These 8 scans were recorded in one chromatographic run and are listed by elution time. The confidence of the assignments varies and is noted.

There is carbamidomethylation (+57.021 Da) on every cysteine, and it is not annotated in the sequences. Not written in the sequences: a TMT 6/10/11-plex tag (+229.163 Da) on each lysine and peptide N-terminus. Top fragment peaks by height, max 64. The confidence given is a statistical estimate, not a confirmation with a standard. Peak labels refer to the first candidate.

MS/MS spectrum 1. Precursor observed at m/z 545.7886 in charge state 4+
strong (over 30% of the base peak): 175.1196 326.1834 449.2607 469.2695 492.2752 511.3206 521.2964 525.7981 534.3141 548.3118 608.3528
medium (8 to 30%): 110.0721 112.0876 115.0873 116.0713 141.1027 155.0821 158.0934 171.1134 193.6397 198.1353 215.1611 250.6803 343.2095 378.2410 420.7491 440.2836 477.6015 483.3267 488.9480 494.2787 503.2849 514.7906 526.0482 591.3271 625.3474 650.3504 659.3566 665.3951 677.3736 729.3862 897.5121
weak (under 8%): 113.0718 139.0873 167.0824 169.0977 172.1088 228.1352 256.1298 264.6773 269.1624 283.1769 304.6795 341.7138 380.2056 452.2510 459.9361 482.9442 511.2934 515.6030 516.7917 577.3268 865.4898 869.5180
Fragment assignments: 175.12 is y1, 343.21 is y3, 172.11 is y3^2, 608.35 is y6, 304.68 is y6^2, 193.64 is b1^2, 264.68 is b3^2, 341.71 is b5^2, 420.75 is b7^2, 897.51 is b8, 449.26 is b8^2, 548.31 is b10^2, 625.35 is b12^2, 469.27 is b13^3, 158.09 is y1-NH3, 326.18 is y3-NH3, 591.33 is y6-NH3, 677.37 is y7-H3PO4, 650.35 is y14-H3PO4^2, 729.39 is y16-H3PO4^2, 440.28 is b2-NH3, 511.32 is b3-NH3, 665.40 is b5-NH3, 869.52 is a8, 521.30 is precursor-H3PO4^4, 141.10 is internal AP-CO, 155.08 is internal PG, 169.10 is internal AP, 256.13 is internal PGT, 112.09 is imm. R-NH3
Peptide candidates:
1. RAAPGTGGPTPGRS[Phospho]PPAPAR | 95%
Calculated mass: 2179.1214 Da
Precursor error: +1.8 ppm
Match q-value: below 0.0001
Protein's organism: Mus musculus
Measured neutral mass: 2179.125 Da
Stretches of unproven order: P4-G5, T6-G7, P9-T10, P11-G12, P15-A17, P18-A19

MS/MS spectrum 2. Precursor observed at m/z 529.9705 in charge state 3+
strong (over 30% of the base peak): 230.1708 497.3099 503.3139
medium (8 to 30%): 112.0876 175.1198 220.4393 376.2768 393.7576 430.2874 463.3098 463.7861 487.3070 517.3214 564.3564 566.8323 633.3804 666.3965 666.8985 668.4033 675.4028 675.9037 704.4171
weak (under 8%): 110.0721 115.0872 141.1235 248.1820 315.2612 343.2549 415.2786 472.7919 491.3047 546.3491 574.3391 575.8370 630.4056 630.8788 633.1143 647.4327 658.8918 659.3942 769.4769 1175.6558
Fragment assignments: 376.28 is y1, 463.31 is y2, 564.36 is y3, 343.25 is b1, 430.29 is b2, 517.32 is b3, 630.41 is b4, 393.76 is b5^2, 546.35 is y3-H2O, 633.38 is y4-H3PO4, 704.42 is y5-H3PO4, 487.31 is y7-H3PO4^2, 574.34 is y9-H3PO4^2, 769.48 is b5-NH3, 463.79 is b7-H3PO4^2, 315.26 is a1, 497.31 is precursor-H3PO4^3, 112.09 is imm. R-NH3, 230.17 is cleaved tag
Peptide candidates:
1. LSSLRAS[Phospho]TSK | 90%
2. LSSLRAST[Phospho]SK | 5%
Calculated mass: 1586.8799 Da
Precursor error: +6.2 ppm
Protein's organism: Mus musculus
Measured neutral mass: 1586.890 Da
Stretches of unproven order: A6-S7

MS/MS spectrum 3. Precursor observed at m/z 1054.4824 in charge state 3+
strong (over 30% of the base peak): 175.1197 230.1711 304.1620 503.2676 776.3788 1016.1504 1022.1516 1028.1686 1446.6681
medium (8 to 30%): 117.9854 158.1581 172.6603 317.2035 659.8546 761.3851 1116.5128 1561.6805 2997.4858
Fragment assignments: 175.12 is y1, 304.16 is y2, 776.38 is y6, 1116.51 is y9, 1446.67 is y13, 1561.68 is y14, 317.20 is b1, 503.27 is b3, 659.85 is b9^2, 230.17 is cleaved tag
Peptide candidates:
1. SADAGSQKDS[Phospho]DDSAATPQDETIEER | 80%
2. SADAGS[Phospho]QKDSDDSAATPQDETIEER | 5%
Protein's organism: Mus musculus
Measured neutral mass: 3160.425 Da

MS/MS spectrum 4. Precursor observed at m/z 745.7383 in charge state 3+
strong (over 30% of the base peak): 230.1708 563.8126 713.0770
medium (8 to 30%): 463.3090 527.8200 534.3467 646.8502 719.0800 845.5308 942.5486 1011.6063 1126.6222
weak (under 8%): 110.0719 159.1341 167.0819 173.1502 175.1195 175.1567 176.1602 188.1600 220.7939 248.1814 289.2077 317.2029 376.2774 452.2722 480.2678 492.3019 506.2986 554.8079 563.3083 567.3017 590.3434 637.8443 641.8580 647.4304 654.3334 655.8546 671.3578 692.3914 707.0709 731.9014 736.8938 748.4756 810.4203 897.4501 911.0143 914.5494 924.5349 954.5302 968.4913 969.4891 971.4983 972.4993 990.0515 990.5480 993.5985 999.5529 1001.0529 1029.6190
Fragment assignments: 376.28 is y1, 463.31 is y2, 534.35 is y3, 647.43 is y4, 748.48 is y5, 845.53 is y6, 317.20 is b1, 480.27 is b2, 567.30 is b3, 654.33 is b4, 506.30 is b5^2, 1126.62 is b6, 563.81 is b6^2, 914.55 is y7-H3PO4, 911.01 is y13-H3PO4^2, 554.81 is b6-H2O^2, 646.85 is b8-H3PO4^2, 289.21 is a1, 452.27 is a2, 713.08 is precursor-H3PO4^3, 230.17 is cleaved tag
Peptide candidates:
1. SYSSKDPS[Phospho]PTLASK | 99%
Calculated mass: 2234.1804 Da
Precursor error: +5.7 ppm
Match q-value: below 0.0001
Protein's organism: Mus musculus
Measured neutral mass: 2234.193 Da
Stretches of unproven order: P7-S8

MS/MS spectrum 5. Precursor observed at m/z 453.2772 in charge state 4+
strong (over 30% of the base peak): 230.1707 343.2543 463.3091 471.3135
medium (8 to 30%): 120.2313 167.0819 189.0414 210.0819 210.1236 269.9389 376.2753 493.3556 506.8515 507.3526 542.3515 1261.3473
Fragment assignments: 376.28 is y1, 463.31 is y2, 343.25 is b1, 471.31 is b2, 542.35 is b3, 506.85 is b5^2, 230.17 is cleaved tag
Peptide candidates:
1. IQALKAS[Phospho]PSK | 98%
Calculated mass: 1809.0734 Da
Precursor error: +3.5 ppm
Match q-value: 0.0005
Protein's organism: Mus musculus
Measured neutral mass: 1809.080 Da
Stretches of unproven order: L4-K5, A6-P8

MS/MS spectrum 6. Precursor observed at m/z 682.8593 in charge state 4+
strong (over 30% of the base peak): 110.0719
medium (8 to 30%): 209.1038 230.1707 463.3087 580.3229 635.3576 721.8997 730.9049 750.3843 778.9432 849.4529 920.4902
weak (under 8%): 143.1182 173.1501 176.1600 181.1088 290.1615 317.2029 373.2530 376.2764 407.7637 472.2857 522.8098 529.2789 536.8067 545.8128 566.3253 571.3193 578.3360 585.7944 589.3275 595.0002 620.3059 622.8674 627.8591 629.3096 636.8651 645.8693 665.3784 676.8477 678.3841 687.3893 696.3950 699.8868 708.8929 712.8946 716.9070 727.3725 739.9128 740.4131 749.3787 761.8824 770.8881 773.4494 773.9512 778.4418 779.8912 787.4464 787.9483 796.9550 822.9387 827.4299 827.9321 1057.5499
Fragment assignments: 376.28 is y1, 463.31 is y2, 578.34 is y3, 635.36 is y4, 750.38 is y5, 849.45 is y6, 920.49 is y7, 1057.55 is y8, 529.28 is y8^2, 317.20 is b1, 373.25 is b3^2, 585.79 is b6^2, 629.31 is b7^2, 779.89 is b10^2, 407.76 is b4-H3PO4^2, 472.29 is b5-H3PO4^2, 536.81 is b6-H3PO4^2, 580.32 is b7-H3PO4^2, 620.31 is b7-H2O^2, 636.87 is b8-H3PO4^2, 676.85 is b8-H2O^2, 687.39 is b9-H3PO4^2, 727.37 is b9-H2O^2, 730.90 is b10-H3PO4^2, 770.89 is b10-H2O^2, 787.45 is b11-H3PO4^2, 827.43 is b11-H2O^2, 181.11 is internal HA-CO, 209.10 is internal HA, 110.07 is imm. H, 230.17 is cleaved tag, 787.95 is b11-H3PO4^2 iso1, 827.93 is b11-H2O^2 iso1
Peptide candidates:
1. SAKS[Phospho]EESLTSLHAVDGDSK | 95%
Calculated mass: 2727.3937 Da
Precursor error: +5.3 ppm
Protein's organism: Mus musculus
Measured neutral mass: 2727.408 Da
Stretches of unproven order: A2-K3, S4-E6, L8-S10

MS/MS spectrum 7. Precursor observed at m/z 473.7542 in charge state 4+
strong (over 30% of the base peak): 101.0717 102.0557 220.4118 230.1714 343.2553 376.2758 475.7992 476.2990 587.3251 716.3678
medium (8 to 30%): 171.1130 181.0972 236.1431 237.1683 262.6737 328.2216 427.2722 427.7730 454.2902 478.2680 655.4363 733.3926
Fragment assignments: 376.28 is y1, 237.17 is y2^2, 343.26 is b1, 587.33 is b3, 716.37 is b4, 655.44 is y4-H3PO4, 328.22 is y4-H3PO4^2, 427.27 is y6-H3PO4^2, 475.80 is y7-H3PO4^2, 454.29 is b2-H2O, 101.07 is imm. Q, 102.06 is imm. E, 230.17 is cleaved tag
Peptide candidates:
1. LEDEQPPTLS[Phospho]PK | 99%
Calculated mass: 1890.9746 Da
Precursor error: +6.9 ppm
Protein's organism: Mus musculus
Measured neutral mass: 1890.988 Da
Stretches of unproven order: E2-D3, Q5-S10

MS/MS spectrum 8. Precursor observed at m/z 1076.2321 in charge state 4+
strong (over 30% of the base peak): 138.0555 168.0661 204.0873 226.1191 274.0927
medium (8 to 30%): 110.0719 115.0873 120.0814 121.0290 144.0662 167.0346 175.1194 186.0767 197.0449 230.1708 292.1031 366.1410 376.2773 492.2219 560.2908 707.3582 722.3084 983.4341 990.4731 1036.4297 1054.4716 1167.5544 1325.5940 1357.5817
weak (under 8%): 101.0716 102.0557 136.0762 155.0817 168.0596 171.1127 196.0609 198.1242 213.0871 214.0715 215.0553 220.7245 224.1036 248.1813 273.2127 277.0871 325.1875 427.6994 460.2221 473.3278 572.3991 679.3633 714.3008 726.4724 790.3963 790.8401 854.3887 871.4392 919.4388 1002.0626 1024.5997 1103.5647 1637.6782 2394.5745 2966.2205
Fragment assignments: 175.12 is y1, 722.31 is y6, 1036.43 is y10, 1357.58 is y13, 560.29 is b3, 707.36 is b4, 854.39 is b5, 983.43 is b6, 1054.47 is b7, 1167.55 is b8, 790.84 is y16-H3PO4^2, 1637.68 is y17-H3PO4, 790.40 is b5-CH4SO, 919.44 is b6-CH4SO, 990.47 is b7-CH4SO, 1103.56 is b8-CH4SO, 679.36 is a4, 101.07 is imm. Q, 102.06 is imm. E, 110.07 is imm. H, 120.08 is imm. F, 230.17 is cleaved tag
Peptide candidates:
1. QSDFM[Oxidation]EALPQVPGSFM[Oxidation]EGQLLGPGS[Phospho]PSHGAADCGGCLR | 85%
Calculated mass: 4300.8890 Da
Precursor error: +2.4 ppm
Protein's organism: Mus musculus
Measured neutral mass: 4300.899 Da
Stretches of unproven order: Q1-D3, P9-S25, P26-H28, G29-D32, C33-L37

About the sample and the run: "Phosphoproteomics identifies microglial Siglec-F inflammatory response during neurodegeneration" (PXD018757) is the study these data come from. The sample was obtained from Mus musculus. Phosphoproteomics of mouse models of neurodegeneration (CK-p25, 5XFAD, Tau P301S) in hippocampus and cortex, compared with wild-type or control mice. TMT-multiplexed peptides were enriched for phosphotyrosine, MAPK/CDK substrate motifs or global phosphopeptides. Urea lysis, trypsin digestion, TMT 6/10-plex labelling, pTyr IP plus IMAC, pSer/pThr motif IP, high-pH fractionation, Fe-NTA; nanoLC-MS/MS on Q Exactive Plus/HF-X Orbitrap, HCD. Sample details: method: TMT labelled, phosphopeptide enrichment, LC-MS/MS. Enzymatic digestion was performed using trypsin. Peptide fragmentation: HCD.